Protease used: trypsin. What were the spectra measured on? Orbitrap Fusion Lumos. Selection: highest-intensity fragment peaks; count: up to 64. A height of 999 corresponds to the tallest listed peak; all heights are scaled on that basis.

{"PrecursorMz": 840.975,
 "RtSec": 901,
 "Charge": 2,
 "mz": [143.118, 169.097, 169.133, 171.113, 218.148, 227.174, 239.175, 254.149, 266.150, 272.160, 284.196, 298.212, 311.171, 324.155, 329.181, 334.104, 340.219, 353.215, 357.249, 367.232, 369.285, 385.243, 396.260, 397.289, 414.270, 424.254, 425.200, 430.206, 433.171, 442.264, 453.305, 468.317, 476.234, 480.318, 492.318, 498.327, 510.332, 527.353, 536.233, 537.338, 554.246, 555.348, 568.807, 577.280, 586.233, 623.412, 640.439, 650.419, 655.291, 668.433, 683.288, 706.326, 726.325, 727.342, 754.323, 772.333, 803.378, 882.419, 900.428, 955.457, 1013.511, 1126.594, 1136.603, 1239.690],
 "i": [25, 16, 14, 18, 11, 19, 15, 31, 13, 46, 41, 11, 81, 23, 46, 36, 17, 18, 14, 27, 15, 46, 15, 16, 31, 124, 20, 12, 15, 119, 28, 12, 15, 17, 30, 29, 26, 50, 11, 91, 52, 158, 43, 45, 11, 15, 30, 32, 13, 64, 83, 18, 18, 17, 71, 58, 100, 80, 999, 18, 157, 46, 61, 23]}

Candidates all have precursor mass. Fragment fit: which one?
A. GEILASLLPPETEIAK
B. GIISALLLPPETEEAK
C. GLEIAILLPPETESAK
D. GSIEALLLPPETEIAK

Chosen: B (GIISALLLPPETEEAK). Matches among the b and y ions: 1 for A, 14 for B, 2 for C and 1 for D.

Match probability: 99%
Peak labels: a2 = 143.12, b2 = 171.11, y2 = 218.15, int II = 227.17, int ISA-H2O = 254.15, int ISA = 272.16, b3 = 284.20, int ALL = 298.21, int PPE = 324.16, y3-H2O = 329.18, b4-H2O = 353.22, int IISA = 385.24, a5 = 414.27, b5-H2O = 424.25, int PPET = 425.20, b5 = 442.26, y4 = 476.23, a6 = 527.35, b6-H2O = 537.34, int PPETE = 554.25, b6 = 555.35, y5 = 577.28, int PETEE = 586.23, a7 = 640.44, b7-H2O = 650.42, b7 = 668.43, int PPETEE = 683.29, y6 = 706.33, y7 = 803.38, y8-H2O = 882.42, y8 = 900.43, y9 = 1013.51, y10 = 1126.59, y11 = 1239.69